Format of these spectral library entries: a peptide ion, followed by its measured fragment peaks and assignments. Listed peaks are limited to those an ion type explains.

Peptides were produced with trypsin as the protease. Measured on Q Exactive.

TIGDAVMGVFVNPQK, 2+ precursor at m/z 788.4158
101.070	11	imm Q
120.081	8	imm F
129.103	7	y1-H2O
147.113	2	y1
171.113	2	int IG
187.145	100	a2
189.070	2	int MG
197.129	4	b2-H2O
212.105	2	int NP
215.140	22	b2
226.120	15	int PQ
244.093	12	int GDA
254.150	4	b3-H2O
258.145	4	y2-NH3
272.160	4	b3
286.140	8	int IGD
288.139	2	int VMG
340.161	3	int NPQ
343.163	3	int GDAV
361.185	2	int FVN
369.172	2	b4-H2O
372.225	43	y3
387.191	2	b4
440.214	8	b5-H2O
458.222	3	b5
469.240	8	y4-NH3
486.268	21	y4
585.334	4	y5
732.404	5	y6
888.488	14	y8
1019.528	17	y9
1189.650	4	y11
1361.694	7	y13
Estimated probability: 99%

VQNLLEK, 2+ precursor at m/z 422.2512
72.082	100	imm V
84.082	9	imm K-NH3
86.097	45	imm L/I
101.072	4	imm Q
102.056	2	imm E
129.103	8	y1-H2O
130.087	7	y1-NH3
147.113	11	y1
200.140	8	a2
211.108	6	b2-NH3
228.134	15	b2
243.110	4	int QN
243.135	3	int LE
258.145	10	y2-H2O
276.156	9	y2
341.218	6	int NLL
342.179	2	b3
356.195	4	int QNL
389.240	9	y3
502.326	3	y4
599.343	3	y5-NH3
616.367	14	y5
726.419	8	y6-H2O
727.401	17	y6-NH3
744.427	9	y6
Estimated probability: 99%